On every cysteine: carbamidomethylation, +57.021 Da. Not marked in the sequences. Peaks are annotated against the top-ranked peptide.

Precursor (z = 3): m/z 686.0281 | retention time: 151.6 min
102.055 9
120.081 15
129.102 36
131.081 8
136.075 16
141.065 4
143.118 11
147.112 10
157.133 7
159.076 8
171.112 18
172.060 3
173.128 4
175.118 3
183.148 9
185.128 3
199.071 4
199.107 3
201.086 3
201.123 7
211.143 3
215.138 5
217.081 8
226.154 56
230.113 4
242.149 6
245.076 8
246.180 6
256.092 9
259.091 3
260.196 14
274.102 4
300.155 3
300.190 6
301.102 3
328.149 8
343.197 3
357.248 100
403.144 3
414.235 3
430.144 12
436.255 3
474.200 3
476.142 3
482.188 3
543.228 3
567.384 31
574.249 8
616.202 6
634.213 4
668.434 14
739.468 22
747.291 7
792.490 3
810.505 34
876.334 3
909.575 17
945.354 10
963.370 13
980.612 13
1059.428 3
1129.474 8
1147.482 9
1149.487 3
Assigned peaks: {"y2 +KL": 260.196, "y3 +P": 357.248, "y5 +PI": 567.384, "y6 +T": 668.434, "y7 +A": 739.468, "y8 +A": 810.505, "y9 +V": 909.575, "y10 +A": 980.612, "b2 +GT": 159.076, "b3 +D": 274.102, "b4 +E": 403.144, "b6 +CA": 634.213, "b7 +I": 747.291, "b8 +E": 876.334, "b9 +S": 963.370, "b11 +IA": 1147.482, "y8-H2O": 792.490, "b2-H2O": 141.065, "b3-H2O": 256.092, "b6-H2O": 616.202, "b9-H2O": 945.354, "b11-H2O": 1129.474, "a2": 131.081, "int. AV-CO": 143.118, "int. AI-CO": 157.133, "int. AV": 171.112, "int. SI-CO": 173.128, "int. PI-CO": 183.148, "int. AI": 185.128, "int. TD-H2O": 199.071, "int. TP": 199.107, "int. SI": 201.123, "int. PI": 211.143, "int. TD": 217.081, "int. PK": 226.154, "int. AVA": 242.149, "int. DE": 245.076, "int. VAAT": 343.197, "int. ECAI": 474.200, "int. DECA": 476.142, "Imm-E": 102.055}
Ranking: {"GTDECAIESIAVAATPIPKL": "99%"}
Modified residues: only the fixed ones
Bond coverage: 15 of 19
Protein: Dipeptidyl peptidase 1 (CTSC, P53634)
Protein positions: 444-463
Neutral mass: 2055.062 Da
Residues the ladder does not order: G1-T2, C5-A6, P16-I17, K19-L20

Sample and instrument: Sample organism: Homo sapiens. Sample conditions: method: strong cation exchange fractionation; extract: strong cation exchange peptide fraction; fraction: SCX fraction 3. Fragment ions were generated by HCD.